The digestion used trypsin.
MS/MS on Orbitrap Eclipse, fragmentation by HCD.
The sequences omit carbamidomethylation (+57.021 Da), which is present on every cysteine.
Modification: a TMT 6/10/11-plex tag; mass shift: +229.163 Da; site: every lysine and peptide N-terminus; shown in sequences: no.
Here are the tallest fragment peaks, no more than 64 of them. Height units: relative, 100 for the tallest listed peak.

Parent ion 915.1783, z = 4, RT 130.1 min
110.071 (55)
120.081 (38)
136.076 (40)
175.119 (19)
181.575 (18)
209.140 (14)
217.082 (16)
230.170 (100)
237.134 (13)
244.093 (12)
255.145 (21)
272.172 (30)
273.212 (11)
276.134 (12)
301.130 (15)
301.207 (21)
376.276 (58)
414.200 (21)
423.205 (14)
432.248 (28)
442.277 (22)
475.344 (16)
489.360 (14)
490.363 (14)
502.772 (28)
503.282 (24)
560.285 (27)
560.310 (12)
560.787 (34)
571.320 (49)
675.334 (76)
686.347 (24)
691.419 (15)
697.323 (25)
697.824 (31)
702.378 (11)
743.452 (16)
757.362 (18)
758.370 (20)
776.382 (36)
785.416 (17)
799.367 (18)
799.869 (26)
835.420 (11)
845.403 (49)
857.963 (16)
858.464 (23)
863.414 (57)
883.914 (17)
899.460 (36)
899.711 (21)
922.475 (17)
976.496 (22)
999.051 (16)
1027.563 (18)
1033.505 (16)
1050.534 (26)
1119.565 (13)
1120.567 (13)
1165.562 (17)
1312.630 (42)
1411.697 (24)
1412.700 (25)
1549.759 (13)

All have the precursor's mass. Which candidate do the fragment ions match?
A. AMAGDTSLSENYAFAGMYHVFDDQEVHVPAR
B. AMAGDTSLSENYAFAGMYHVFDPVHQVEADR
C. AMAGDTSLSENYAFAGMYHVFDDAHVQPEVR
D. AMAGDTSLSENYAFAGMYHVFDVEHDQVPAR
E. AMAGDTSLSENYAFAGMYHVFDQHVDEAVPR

Choose E, AMAGDTSLSENYAFAGMYHVFDQHVDEAVPR. Matched b and y ions stand at 14 for A, 13 for B, 13 for C, 14 for D and 19 for E.

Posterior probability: 0.99
Peaks accounted for:
| m/z | ion |
|---|---|
| 110.071 | immonium H |
| 120.081 | immonium F |
| 136.076 | immonium Y |
| 175.119 | y1 |
| 209.140 | internal-HV-CO |
| 217.082 | internal-DT |
| 230.170 | whole tag |
| 237.134 | internal-HV |
| 244.093 | internal-EN |
| 255.145 | y2-NH3 |
| 272.172 | y2 |
| 273.212 | a1 |
| 276.134 | internal-FAG |
| 301.130 | internal-YH |
| 301.207 | b1 |
| 432.248 | b2 |
| 442.277 | y4 |
| 503.282 | b3 |
| 560.310 | b4 |
| 571.320 | y5 |
| 675.334 | b5 |
| 686.347 | y6 |
| 758.370 | b6-H2O |
| 776.382 | b6 |
| 785.416 | y7 |
| 835.420 | a7 |
| 845.403 | b7-H2O |
| 863.414 | b7 |
| 922.475 | y8 |
| 976.496 | b8 |
| 1033.505 | y9-NH3 |
| 1050.534 | y9 |
| 1165.562 | y10 |
| 1312.630 | y11 |
| 1411.697 | y12 |
| 1412.700 | y12 M+1 |